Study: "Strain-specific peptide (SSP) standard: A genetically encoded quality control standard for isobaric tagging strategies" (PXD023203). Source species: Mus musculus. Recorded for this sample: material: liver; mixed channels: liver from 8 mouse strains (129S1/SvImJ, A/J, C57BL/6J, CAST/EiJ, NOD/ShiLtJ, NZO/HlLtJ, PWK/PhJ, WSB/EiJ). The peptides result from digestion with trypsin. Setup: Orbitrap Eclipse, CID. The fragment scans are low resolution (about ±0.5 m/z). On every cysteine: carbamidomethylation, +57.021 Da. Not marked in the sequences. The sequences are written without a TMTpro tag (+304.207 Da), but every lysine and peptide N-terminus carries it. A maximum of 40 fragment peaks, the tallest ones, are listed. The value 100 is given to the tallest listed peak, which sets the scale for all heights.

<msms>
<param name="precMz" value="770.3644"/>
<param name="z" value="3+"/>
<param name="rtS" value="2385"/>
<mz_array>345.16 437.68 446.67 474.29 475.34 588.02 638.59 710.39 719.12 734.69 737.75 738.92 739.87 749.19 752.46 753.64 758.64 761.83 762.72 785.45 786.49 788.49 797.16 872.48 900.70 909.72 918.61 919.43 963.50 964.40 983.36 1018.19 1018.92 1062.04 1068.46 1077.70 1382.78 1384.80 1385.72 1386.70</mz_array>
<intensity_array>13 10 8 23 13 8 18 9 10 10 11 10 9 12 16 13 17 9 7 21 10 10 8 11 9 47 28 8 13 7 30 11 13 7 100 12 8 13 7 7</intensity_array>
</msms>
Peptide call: DEQGSAADS[Formyl]EDSPTIEAVR
Chance of being right: 30%
Peak labels:
* 345.16 = y3
* 474.29 = y4
* 785.45 = y7
* 872.48 = y8
* 788.49 = y15 2+
* 446.67 = b6 2+
* 963.50 = b7
* 719.12 = b11 2+
* 918.61 = b15 2+
* 983.36 = b16 2+
* 1018.92 = b17 2+
* 1068.46 = b18 2+
* 710.39 = b11-H2O 2+
* 909.72 = b15-H2O 2+
* 786.49 = y7 M+1
* 964.40 = b7 M+1